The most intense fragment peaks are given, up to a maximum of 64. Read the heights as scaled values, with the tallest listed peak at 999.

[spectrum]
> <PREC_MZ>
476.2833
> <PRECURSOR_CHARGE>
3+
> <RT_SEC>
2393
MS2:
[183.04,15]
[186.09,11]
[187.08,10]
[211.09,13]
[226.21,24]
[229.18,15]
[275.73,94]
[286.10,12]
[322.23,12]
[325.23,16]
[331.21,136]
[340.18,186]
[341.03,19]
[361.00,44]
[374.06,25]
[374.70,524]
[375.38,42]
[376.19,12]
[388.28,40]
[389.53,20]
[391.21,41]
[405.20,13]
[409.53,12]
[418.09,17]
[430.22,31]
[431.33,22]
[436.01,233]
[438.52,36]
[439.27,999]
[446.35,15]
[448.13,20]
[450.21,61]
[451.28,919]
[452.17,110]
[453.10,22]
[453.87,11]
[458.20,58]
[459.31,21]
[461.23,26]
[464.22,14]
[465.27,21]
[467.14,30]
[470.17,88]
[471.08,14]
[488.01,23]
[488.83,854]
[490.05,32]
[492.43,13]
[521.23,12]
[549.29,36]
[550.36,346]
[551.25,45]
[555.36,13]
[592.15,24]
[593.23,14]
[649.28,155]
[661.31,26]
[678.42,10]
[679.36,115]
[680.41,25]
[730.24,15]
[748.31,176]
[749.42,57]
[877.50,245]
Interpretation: [+304.2071]-SEAGVEVK[+304.2071], 99%
Monoisotopic mass: 1425.8324 Da
Mass error: -3.1 ppm
Matched intensity: 80%
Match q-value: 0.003
Protein: Titin (TTN, Q8WZ42)
Residues: 892-899
Organism: Homo sapiens
Neutral mass: 1425.828 Da
Fragment matches: 226.21 is y1^2+ | 275.73 is y2^2+ | 340.18 is y3^2+ | 374.70 is b5^2+ | 430.22 is b6-H2O^2+ | 439.27 is b6^2+ | 451.28 is y1 | 452.17 is y1 iso1 | 470.17 is parent-H2O^3+ | 488.83 is b7^2+ | 550.36 is y2 | 551.25 is y2 iso1 | 592.15 is b3 | 649.28 is b4 | 661.31 is y3-H2O | 679.36 is y3 | 680.41 is y3 iso1 | 748.31 is b5 | 749.42 is b5 iso1 | 877.50 is b6

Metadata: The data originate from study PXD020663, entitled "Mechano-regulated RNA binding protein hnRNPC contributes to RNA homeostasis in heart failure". organism=Homo sapiens. Digestion enzyme: trypsin. Note that the data were acquired on Orbitrap Fusion Lumos with CID fragmentation. Low-resolution MS/MS; allow 0.5 m/z on fragment masses.